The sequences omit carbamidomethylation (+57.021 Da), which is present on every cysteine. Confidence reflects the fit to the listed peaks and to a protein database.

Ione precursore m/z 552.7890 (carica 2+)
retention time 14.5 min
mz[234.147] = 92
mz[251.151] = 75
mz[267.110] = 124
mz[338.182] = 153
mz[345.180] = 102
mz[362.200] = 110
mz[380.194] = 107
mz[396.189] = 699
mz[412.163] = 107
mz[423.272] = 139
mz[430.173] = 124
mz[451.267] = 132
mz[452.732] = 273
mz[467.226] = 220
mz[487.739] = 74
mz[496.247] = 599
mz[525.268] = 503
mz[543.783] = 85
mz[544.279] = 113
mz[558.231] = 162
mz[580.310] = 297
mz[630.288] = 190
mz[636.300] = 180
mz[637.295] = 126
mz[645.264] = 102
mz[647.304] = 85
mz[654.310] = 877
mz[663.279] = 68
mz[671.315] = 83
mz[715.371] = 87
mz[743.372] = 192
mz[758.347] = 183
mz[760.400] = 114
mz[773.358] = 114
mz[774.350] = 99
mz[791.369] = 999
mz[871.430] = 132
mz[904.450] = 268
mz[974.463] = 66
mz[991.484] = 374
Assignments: 234.147 = y2, 362.200 = y3, 525.268 = y4, 654.310 = y5, 791.369 = y6, 396.189 = y6 2+, 904.450 = y7, 452.732 = y7 2+, 991.484 = y8, 496.247 = y8 2+, 451.267 = b4, 580.310 = b5, 743.372 = b6, 871.430 = b7, 345.180 = y3-NH3, 636.300 = y5-H2O, 773.358 = y6-H2O, 774.350 = y6-NH3, 974.463 = y8-NH3, 487.739 = y8-NH3 2+, 423.272 = a4, 543.783 = parent-H2O 2+, 544.279 = parent-NH3 2+, 251.151 = internal-LH, 267.110 = internal-HE, 338.182 = internal-SLH, 380.194 = internal-LHE, 412.163 = internal-HEY-H2O, 430.173 = internal-HEY, 467.226 = internal-SLHE, 558.231 = internal-HEYQ
First choice: ISLHEYQSK (very high)
Formula: C49H77N13O16 | Cleavages seen: 7 of 8 | Order not fixed by the main ion series: S8-K9

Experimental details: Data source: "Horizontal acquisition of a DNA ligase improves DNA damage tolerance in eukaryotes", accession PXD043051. Source organism: Adineta vaga. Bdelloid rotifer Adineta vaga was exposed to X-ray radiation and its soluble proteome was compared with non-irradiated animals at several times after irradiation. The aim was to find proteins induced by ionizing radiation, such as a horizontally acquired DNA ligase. The sample: material: whole animal soluble protein extract. Proteolytic enzyme: trypsin. The instrument used was timsTOF Pro.